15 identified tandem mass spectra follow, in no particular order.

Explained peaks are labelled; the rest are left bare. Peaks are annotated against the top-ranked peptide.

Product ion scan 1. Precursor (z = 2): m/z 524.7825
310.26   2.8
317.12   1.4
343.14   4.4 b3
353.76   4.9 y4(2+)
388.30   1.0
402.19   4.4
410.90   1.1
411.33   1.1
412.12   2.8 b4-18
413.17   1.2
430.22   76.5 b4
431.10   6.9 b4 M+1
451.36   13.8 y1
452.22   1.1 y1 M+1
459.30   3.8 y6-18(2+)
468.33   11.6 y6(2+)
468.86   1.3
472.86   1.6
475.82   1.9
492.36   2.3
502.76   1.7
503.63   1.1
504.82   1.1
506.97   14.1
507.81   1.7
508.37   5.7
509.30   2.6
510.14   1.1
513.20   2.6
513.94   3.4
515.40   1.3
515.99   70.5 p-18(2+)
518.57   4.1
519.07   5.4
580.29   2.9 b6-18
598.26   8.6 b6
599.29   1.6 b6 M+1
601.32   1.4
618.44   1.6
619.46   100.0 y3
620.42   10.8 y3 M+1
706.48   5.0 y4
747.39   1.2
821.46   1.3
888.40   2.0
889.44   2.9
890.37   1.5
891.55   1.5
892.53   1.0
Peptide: (+42.01)-ANDSPAK(+304.21) (prob. 98%)
Mods: acetylation on the N-terminus and a TMTpro tag on K7 | Molecular formula: C38[13C]7H74N10[15N]2O16 | Bond coverage: 4 of 6

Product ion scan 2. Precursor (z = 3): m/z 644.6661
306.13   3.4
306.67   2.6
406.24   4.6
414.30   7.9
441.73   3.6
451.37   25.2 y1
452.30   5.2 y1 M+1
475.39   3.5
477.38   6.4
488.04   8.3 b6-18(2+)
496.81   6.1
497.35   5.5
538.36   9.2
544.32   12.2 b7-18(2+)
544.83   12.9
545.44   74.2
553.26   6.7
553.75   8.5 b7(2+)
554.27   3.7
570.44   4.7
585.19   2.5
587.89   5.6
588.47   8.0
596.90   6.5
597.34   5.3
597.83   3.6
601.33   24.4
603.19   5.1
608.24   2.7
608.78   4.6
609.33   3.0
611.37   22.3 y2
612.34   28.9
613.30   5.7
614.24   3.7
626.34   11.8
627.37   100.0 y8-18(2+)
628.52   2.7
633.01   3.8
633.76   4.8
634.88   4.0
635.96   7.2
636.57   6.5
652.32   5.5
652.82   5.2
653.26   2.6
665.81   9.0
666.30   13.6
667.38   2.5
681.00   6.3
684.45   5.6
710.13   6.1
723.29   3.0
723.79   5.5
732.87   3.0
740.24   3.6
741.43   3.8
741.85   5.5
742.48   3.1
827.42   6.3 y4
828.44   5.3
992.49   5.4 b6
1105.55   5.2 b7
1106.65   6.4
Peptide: (+304.21)-NLEDDTLSEC(+57.02)K(+304.21) (prob. 99%)
Mods: a TMTpro tag on the N-terminus, carbamidomethylation on C10 and a TMTpro tag on K11 | Molecular formula: C68[13C]14H136N16[15N]4O30S | Bond coverage: 4 of 10

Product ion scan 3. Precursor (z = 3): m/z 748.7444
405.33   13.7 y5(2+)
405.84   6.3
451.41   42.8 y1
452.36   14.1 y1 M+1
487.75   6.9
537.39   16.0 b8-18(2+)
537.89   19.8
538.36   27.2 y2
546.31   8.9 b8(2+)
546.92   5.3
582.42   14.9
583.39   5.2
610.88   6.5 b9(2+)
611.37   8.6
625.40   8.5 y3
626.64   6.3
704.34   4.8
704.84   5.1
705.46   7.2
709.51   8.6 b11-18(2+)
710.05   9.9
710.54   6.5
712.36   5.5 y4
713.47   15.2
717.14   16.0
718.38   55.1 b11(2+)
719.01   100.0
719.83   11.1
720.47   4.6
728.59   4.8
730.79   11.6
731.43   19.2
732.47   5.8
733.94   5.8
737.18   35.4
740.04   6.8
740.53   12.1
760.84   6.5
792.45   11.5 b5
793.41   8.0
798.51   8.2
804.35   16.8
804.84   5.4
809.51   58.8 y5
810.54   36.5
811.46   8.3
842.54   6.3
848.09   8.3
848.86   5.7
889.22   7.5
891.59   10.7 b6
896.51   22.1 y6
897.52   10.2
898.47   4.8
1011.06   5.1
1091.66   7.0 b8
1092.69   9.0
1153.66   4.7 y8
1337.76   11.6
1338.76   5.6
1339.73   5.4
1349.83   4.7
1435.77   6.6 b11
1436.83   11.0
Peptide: (+304.21)-TDTGIVTVEQSPSSSK(+304.21) (prob. 99%)
Mods: a TMTpro tag on the N-terminus and a TMTpro tag on K16 | Molecular formula: C83[13C]14H164N20[15N]4O35 | Bond coverage: 10 of 15

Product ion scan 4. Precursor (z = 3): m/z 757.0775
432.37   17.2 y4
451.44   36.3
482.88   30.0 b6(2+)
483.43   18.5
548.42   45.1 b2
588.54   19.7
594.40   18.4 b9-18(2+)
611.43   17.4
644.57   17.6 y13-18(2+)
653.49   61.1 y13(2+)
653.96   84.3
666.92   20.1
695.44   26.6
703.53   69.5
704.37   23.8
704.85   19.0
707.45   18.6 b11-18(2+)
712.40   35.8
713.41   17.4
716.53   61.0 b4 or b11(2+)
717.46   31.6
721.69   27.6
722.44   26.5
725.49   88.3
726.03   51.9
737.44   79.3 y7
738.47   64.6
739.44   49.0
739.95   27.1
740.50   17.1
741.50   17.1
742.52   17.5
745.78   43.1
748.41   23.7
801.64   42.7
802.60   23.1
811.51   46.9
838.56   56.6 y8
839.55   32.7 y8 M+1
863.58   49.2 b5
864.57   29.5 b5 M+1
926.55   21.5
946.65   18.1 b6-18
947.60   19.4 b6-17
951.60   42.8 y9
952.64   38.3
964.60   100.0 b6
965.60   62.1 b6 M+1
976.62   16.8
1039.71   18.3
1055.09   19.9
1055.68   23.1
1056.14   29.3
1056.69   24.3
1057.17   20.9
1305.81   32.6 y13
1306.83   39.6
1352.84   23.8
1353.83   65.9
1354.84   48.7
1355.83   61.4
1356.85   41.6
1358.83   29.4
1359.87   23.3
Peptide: (+304.21)-DQPAFTPSGILTPHALGSR (prob. 90%)
Mods: a TMTpro tag on the N-terminus | Molecular formula: C95[13C]7H162N26[15N]2O30 | Bond coverage: 7 of 18

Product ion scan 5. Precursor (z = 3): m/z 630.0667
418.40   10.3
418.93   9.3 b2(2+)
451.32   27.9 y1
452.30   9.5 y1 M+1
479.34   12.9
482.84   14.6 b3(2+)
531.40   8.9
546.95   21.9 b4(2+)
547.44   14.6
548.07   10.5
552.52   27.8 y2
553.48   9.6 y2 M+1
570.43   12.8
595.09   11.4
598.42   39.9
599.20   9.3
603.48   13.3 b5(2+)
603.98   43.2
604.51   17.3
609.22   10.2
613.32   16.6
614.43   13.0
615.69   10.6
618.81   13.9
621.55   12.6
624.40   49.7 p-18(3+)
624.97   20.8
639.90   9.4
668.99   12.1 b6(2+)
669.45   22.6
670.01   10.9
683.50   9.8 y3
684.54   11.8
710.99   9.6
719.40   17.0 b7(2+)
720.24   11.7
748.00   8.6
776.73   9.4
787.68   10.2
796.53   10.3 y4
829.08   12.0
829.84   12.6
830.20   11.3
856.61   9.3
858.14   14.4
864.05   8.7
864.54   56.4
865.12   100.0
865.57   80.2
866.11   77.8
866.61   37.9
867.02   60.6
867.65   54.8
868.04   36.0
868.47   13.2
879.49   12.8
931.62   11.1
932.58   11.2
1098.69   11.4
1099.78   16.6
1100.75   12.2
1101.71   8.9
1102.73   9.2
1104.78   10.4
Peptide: (+304.21)-K(+304.21)VQQLMTK(+304.21) (prob. 90%)
Mods: a TMTpro tag on the N-terminus, a TMTpro tag on K1 and a TMTpro tag on K8 | Molecular formula: C66[13C]21H153N15[15N]6O21S | Bond coverage: 6 of 7

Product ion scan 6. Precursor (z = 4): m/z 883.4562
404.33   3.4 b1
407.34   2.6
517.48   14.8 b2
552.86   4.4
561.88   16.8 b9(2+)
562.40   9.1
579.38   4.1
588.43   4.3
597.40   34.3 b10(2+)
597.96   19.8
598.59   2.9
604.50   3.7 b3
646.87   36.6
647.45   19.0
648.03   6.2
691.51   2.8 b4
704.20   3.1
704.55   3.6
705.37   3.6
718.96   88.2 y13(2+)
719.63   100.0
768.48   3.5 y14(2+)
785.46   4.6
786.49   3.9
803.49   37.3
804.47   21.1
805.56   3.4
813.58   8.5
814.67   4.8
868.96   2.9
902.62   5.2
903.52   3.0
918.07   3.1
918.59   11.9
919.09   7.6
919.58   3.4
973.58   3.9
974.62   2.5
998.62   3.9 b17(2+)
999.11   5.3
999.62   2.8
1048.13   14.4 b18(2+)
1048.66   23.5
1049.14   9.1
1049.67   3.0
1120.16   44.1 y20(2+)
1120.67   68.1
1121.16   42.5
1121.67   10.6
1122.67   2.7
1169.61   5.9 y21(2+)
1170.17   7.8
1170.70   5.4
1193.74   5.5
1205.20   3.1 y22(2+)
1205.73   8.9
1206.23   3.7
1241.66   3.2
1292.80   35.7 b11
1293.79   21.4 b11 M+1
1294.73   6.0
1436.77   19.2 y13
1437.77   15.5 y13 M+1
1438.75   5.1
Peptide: (+304.21)-VLSSSGSEAAVPSVC(+57.02)FLVPPPNQEAQEAVTR (prob. 90%)
Mods: a TMTpro tag on the N-terminus and carbamidomethylation on C15 | Molecular formula: C147[13C]7H249N39[15N]2O51S | Bond coverage: 9 of 30

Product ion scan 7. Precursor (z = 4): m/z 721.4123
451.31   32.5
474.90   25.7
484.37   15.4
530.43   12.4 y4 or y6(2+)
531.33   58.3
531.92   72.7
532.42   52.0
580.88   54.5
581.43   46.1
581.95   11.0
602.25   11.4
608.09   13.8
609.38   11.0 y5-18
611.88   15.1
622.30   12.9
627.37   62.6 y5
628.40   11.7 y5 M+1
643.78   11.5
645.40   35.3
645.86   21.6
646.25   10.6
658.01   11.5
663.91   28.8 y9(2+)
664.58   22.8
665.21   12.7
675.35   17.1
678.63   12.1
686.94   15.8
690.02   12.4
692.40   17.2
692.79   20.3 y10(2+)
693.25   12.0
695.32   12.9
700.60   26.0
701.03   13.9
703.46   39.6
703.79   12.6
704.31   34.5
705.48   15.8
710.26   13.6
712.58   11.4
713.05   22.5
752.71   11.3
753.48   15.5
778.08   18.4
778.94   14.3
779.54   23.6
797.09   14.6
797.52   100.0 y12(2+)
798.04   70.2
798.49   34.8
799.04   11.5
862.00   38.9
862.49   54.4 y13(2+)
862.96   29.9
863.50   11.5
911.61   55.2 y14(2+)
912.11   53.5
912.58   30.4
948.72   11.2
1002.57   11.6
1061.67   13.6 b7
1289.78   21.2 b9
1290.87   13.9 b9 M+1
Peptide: (+304.21)-MGLVDQLVEPLGPGLK(+304.21)PPEER (prob. 90%)
Mods: a TMTpro tag on the N-terminus and a TMTpro tag on K16 | Molecular formula: C117[13C]14H218N28[15N]4O37S | Bond coverage: 6 of 20

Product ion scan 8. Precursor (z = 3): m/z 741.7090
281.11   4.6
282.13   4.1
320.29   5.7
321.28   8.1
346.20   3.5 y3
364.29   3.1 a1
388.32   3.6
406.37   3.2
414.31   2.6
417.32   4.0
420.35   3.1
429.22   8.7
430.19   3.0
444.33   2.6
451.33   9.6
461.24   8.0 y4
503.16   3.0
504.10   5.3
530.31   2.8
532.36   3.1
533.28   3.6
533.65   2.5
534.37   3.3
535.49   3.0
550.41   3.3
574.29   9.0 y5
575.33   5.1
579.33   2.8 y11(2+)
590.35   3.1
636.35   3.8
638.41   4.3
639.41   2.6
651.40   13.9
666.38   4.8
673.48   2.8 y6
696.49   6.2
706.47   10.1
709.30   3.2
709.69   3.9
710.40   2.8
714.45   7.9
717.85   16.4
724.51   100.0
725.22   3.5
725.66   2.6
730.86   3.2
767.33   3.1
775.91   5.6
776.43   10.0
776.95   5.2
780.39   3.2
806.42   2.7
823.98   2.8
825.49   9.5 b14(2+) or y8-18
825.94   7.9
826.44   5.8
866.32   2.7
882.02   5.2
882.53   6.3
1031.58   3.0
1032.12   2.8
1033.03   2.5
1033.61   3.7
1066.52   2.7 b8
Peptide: (+304.21)-SVGDNSSDLSNVAVIDGNR (prob. 90%)
Mods: a TMTpro tag on the N-terminus | Molecular formula: C84[13C]7H152N26[15N]2O36 | Bond coverage: 5 of 18

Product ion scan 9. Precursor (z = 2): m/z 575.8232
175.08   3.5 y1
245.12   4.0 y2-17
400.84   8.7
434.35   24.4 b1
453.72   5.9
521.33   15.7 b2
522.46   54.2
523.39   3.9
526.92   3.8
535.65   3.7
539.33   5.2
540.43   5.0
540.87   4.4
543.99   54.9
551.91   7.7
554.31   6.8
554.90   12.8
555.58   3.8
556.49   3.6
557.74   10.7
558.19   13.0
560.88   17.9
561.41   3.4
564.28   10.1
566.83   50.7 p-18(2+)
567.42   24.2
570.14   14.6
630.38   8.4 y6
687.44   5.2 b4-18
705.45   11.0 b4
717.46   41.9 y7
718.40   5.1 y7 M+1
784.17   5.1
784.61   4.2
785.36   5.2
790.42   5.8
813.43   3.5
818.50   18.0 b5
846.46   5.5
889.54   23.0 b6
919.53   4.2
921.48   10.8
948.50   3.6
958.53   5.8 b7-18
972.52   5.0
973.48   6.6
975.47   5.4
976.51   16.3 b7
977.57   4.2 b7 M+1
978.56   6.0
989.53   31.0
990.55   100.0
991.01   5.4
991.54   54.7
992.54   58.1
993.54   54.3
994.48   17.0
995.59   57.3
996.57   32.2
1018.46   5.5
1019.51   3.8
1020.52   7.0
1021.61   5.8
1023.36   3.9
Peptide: (+304.21)-ESPSLASR (prob. 98%)
Mods: a TMTpro tag on the N-terminus | Molecular formula: C42[13C]7H84N12[15N]2O17 | Bond coverage: 6 of 7

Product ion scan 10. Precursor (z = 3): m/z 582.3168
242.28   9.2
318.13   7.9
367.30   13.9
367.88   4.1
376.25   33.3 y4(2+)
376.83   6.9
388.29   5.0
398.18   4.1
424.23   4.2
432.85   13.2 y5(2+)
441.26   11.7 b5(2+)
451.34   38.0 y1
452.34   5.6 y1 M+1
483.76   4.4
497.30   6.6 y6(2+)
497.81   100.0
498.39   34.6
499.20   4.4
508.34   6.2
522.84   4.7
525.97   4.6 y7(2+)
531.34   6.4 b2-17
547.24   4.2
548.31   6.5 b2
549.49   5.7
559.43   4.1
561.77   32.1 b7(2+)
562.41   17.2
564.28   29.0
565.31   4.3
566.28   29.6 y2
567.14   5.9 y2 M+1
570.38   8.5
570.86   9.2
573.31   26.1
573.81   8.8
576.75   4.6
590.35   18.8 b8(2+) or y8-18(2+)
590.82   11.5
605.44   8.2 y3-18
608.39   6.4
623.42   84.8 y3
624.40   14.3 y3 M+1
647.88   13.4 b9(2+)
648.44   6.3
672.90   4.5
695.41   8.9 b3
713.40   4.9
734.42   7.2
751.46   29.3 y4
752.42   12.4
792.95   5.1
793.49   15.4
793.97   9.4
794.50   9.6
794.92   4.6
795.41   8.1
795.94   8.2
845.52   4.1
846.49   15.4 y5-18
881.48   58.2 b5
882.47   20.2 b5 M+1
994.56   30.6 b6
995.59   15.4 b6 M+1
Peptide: (+304.21)-NEFGEIQGDK(+304.21) (prob. 99%)
Mods: a TMTpro tag on the N-terminus and a TMTpro tag on K10 | Molecular formula: C64[13C]14H123N15[15N]4O25 | Bond coverage: 8 of 9

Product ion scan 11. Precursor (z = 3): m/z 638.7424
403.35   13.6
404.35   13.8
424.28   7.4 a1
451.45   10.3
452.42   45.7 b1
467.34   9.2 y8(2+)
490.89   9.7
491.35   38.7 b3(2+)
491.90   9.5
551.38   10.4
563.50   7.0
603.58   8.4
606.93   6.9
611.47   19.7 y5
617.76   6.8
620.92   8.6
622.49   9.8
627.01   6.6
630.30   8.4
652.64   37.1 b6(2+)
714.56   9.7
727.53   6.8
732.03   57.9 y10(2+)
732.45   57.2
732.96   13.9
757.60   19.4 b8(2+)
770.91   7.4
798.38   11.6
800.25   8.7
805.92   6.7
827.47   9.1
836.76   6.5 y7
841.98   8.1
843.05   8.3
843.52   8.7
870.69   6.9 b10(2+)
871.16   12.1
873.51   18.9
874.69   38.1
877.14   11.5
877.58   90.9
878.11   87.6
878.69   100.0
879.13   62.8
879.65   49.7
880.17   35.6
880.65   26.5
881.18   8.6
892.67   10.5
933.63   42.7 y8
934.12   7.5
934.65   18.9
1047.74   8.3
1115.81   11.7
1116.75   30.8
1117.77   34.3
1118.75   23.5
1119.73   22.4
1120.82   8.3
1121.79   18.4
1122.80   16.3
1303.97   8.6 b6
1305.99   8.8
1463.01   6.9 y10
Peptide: (+304.21)-FPK(+304.21)PPQPIILR (prob. 95%)
Mods: a TMTpro tag on the N-terminus and a TMTpro tag on K3 | Molecular formula: C80[13C]14H154N18[15N]4O19 | Bond coverage: 6 of 10

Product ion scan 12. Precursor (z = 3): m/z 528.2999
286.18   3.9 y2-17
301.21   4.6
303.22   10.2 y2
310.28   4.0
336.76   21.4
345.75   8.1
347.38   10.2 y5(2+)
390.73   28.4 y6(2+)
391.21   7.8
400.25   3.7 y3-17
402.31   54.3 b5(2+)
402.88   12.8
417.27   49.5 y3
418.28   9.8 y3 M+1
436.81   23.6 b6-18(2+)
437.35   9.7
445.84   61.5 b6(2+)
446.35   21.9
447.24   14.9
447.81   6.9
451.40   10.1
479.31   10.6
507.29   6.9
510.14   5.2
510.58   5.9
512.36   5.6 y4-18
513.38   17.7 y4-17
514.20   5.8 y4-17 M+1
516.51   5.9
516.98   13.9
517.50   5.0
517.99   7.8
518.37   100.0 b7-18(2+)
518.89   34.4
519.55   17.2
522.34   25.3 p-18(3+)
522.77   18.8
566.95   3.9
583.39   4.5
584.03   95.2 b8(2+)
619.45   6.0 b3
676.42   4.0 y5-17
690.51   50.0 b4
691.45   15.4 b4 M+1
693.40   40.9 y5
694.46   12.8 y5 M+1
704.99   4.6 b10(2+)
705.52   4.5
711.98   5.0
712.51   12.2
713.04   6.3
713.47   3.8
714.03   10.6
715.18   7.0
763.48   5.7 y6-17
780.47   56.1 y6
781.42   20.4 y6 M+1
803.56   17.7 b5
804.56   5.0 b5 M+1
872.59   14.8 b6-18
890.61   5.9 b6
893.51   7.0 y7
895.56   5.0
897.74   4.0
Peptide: (+304.21)-NISAISYINQR (prob. 99%)
Mods: a TMTpro tag on the N-terminus | Molecular formula: C63[13C]7H116N18[15N]2O21 | Bond coverage: 7 of 10

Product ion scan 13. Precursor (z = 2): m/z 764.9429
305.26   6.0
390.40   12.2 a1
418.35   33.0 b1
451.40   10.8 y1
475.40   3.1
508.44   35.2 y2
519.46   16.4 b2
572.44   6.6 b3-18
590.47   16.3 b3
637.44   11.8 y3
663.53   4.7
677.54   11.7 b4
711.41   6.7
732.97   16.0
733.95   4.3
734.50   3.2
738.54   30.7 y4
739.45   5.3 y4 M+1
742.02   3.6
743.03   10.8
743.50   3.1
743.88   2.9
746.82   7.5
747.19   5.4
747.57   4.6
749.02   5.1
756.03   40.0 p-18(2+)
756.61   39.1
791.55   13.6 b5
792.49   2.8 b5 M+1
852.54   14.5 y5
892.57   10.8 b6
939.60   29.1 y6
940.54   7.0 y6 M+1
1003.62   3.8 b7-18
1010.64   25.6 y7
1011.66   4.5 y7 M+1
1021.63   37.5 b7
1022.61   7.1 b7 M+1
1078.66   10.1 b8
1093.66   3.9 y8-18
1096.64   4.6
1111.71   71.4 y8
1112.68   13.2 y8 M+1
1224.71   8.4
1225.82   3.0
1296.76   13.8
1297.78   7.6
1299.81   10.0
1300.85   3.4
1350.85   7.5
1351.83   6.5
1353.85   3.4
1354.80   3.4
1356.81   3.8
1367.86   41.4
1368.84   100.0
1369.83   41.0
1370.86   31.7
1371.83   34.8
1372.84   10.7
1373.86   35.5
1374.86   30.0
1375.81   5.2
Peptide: (+304.21)-LTASNTEGK(+304.21) (prob. 99%)
Mods: a TMTpro tag on the N-terminus and a TMTpro tag on K9 | Molecular formula: C53[13C]14H115N13[15N]4O22 | Bond coverage: 8 of 8

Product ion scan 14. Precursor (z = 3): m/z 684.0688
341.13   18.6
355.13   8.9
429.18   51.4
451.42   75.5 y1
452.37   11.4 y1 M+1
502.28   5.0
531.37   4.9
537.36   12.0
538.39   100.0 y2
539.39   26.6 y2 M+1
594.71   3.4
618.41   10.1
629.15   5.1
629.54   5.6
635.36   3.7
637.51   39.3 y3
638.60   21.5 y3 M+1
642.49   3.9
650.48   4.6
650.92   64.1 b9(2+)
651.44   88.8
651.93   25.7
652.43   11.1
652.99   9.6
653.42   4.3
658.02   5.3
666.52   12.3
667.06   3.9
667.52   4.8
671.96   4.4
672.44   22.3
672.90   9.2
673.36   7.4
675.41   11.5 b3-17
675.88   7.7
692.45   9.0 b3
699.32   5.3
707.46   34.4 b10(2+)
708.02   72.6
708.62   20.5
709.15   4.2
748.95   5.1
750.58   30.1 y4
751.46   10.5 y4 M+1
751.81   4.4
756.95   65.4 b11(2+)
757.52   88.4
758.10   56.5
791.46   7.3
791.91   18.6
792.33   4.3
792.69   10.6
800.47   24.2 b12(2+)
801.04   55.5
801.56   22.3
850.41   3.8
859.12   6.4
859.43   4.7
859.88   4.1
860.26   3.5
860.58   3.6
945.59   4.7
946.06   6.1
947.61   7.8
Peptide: (+304.21)-VC(+57.02)QPGNLNILVSK(+304.21) (prob. 90%)
Mods: a TMTpro tag on the N-terminus, carbamidomethylation on C2 and a TMTpro tag on K13 | Molecular formula: C78[13C]14H158N20[15N]4O25S | Bond coverage: 5 of 12

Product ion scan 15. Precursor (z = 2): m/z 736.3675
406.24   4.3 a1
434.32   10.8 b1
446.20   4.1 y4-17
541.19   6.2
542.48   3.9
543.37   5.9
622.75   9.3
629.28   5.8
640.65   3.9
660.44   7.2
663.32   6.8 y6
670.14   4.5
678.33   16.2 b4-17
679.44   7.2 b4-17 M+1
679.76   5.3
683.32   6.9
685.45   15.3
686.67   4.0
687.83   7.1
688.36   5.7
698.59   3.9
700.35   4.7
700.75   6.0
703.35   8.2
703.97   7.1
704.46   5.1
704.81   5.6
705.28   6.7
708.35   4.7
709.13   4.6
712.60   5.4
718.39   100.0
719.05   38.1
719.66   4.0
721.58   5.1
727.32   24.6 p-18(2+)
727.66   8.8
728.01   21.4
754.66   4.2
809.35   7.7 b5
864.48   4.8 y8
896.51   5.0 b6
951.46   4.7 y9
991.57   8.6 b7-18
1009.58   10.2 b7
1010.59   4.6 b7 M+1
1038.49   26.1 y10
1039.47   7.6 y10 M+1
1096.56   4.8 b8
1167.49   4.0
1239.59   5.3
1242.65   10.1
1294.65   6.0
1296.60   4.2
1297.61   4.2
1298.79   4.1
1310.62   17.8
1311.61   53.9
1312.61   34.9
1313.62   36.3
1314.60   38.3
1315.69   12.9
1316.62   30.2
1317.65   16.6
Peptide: (+304.21)-ESSSNSLSNSR (prob. 90%)
Mods: a TMTpro tag on the N-terminus | Molecular formula: C51[13C]7H99N17[15N]2O25 | Bond coverage: 7 of 10

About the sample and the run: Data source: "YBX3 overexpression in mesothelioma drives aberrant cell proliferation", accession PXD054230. The sample analysed here came from Homo sapiens. OOPS (AGPC phase partition) interfaces and inputs solubilised in RapiGest, reduced, alkylated, trypsin digested, TMTpro labelled, high-pH reverse-phase fractionated; nano-LC C18 on Orbitrap Eclipse, DDA with TMT MS2/MS3. Experimental condition: material: cultured cells; extract: OOPS interface (RNA-bound proteins); mixed conditions: mesothelioma patient-derived cell lines 7T, 8T, 13T and healthy primary control cells. Digested with trypsin. MS2 fragmentation method: CID. Low-resolution MS/MS; allow 0.5 m/z on fragment masses.